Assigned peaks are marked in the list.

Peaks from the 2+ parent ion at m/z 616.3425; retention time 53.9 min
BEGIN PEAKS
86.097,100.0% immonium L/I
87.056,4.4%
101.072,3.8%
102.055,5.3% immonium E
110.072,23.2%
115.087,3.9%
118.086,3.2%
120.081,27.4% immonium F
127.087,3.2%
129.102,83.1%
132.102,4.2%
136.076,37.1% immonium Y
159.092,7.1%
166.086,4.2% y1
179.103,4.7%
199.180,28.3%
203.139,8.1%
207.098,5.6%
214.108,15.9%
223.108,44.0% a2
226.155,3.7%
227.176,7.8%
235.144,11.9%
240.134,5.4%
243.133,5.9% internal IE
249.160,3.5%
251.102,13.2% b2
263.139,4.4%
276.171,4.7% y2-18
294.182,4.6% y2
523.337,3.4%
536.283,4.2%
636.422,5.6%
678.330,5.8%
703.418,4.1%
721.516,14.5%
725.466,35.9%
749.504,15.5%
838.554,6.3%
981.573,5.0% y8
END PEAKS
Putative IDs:
- SYIEKGLFKF (less likely)
- YSMTLTLKKF (less likely)
Measured neutral mass: 1230.670 Da

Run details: Sample origin: Homo sapiens. Protease digestion: not performed. Acquired on Q Exactive.